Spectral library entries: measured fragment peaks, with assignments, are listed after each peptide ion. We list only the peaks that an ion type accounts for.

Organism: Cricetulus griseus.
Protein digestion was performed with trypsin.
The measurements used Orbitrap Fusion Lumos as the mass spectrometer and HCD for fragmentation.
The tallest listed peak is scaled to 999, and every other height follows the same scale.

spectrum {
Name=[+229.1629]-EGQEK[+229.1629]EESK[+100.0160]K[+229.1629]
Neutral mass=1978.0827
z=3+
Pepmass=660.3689
# Ion m/z	Relative intensity	assignment
230.170	999	tag ion
331.218	112	a1
359.214	152	b1
376.277	337	y1
416.234	70	b2
544.293	66	b3
580.322	126	b6(2+)
604.386	81	y2
644.843	127	b7(2+)
653.886	66	y6(2+)
654.366	87	precursor-H2O(3+)
673.336	162	b4
688.358	80	b8(2+)
691.419	158	y3
810.946	215	y9(2+)
820.462	108	y4
949.503	124	y5
}
Posterior probability: 90%

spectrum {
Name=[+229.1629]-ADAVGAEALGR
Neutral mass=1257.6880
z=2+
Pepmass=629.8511
# Ion m/z	Relative intensity	assignment
158.092	197	y1-NH3
173.092	38	internal AE-CO
175.119	447	y1
201.087	80	internal AE
215.114	196	y2-NH3
230.170	654	tag ion
232.140	91	y2
258.109	78	internal GAE
273.213	201	a1
301.208	246	b1
328.198	124	y3-NH3
329.146	96	internal GAEA
345.225	58	y3
399.235	36	y4-NH3
416.234	782	b2
416.261	497	y4
459.276	79	a3
487.272	389	b3
545.305	51	y5
558.345	98	a4
586.340	414	b4
616.342	61	y6
620.846	105	precursor-H2O(2+)
643.362	577	b5
656.337	52	y7-NH3
673.363	329	y7
686.404	102	a6
714.399	626	b6
772.432	220	y8
843.464	999	y9
886.484	68	a8
914.478	634	b8
941.469	41	y10-NH3
958.496	371	y10
1027.563	117	b9
1084.578	40	b10
}
Posterior probability: 99%

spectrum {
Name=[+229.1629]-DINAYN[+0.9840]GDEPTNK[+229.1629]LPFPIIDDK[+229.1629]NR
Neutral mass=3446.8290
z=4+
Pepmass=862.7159
# Ion m/z	Relative intensity	assignment
136.076	226	Imm-Y
175.119	136	y1
230.170	999	tag ion
288.083	94	internal N[+0.9840]GD
317.202	80	a1
323.714	367	y3(2+)
345.198	420	b1
381.228	358	y4(2+)
430.287	137	a2
458.281	228	b2
572.325	542	b3
600.352	339	y8(2+)
615.367	153	a4
629.394	100	y3-NH3
643.362	624	b4
646.420	266	y3
670.410	117	internal PTNK[+229.1629]
722.412	252	y10(2+)
742.773	207	y15(3+)
761.448	233	y4
778.429	132	a5
783.492	159	internal PTNK[+229.1629]L
785.787	126	y16(3+)
806.425	501	b5
843.136	160	y18(3+)
858.462	101	precursor-NH3(4+)
876.474	140	y5
921.453	591	b6
946.477	207	b13(2+)
978.473	69	b7
989.556	143	y6
1003.019	124	b14(2+)
1093.501	488	b8
1113.653	85	y15(2+)
1182.667	96	y8-NH3
1194.548	91	a9
1199.695	466	y8
1222.544	292	b9
1286.695	93	b19(2+)
1321.721	73	y19(2+)
1346.764	92	y9
1426.794	96	y10-NH3
1443.818	691	y10
1556.902	83	y11
}
Posterior probability: 99%